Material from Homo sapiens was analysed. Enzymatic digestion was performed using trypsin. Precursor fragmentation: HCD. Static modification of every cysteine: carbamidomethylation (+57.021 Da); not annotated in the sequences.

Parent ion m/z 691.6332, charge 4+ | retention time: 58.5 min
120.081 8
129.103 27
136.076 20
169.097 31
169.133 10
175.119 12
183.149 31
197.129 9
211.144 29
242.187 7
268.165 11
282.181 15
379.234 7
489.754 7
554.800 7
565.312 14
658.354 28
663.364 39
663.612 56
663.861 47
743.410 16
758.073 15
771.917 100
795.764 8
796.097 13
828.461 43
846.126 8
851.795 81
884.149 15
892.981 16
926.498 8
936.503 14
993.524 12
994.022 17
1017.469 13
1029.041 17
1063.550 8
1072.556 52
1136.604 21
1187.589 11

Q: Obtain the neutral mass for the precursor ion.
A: A neutral mass of 2762.504 Da follows from (m/z − 1.00728) × 4.

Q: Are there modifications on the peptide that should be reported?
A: Modifications to report: none.

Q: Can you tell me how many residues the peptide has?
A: Residues: 25.

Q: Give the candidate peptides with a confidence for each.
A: IPPAIKSANSELGGIWSVGQRIWQR 0.99

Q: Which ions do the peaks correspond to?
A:
  175.119 y1
  565.312 y9++
  658.354 y10++
  743.410 y12++
  771.917 y13++
  828.461 y14++
  892.981 y15++
  936.503 y16++
  993.524 y17++
  1029.041 y18++
  1072.556 y19++
  1136.604 y20++
  758.073 y20+++
  795.764 y21+++
  851.795 y23+++
  884.149 y24+++
  663.364 y24++++
  211.144 b2
  379.234 b4
  554.800 b11++
  926.498 y7-NH3
  1063.550 y19-H2O++
  183.149 a2
  169.097 int PA
  242.187 int IK
  282.181 int PAI
  663.612 y24++++ isotope
  663.861 y24++++ 2nd isotope
  796.097 y21+++ isotope
  994.022 y17++ isotope